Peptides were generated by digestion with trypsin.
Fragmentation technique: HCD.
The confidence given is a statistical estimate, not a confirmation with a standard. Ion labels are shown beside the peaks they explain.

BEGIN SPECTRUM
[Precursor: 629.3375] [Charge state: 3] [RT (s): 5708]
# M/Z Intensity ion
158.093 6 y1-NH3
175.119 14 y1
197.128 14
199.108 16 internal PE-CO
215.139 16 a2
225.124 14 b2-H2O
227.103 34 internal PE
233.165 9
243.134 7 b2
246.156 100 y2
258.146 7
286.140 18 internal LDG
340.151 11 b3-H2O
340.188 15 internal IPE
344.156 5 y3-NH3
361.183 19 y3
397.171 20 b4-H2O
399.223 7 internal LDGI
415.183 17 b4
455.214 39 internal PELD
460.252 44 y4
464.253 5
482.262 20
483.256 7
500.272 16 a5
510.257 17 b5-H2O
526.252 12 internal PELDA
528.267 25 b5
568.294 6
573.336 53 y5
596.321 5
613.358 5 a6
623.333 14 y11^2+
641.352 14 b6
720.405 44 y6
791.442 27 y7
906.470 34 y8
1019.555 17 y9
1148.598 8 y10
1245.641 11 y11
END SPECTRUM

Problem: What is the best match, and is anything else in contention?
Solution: ELDGIIPELDAFIVDAR
Probability: 0.99
Other candidates: n/a

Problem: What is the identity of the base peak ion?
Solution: m/z: 246.156 | Ion: y2 | Description: the last 2 residues (AR), charge 1+

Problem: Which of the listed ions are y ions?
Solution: y1, y2, y3, y4, y5, y6, y7, y8, y9, y10 and y11.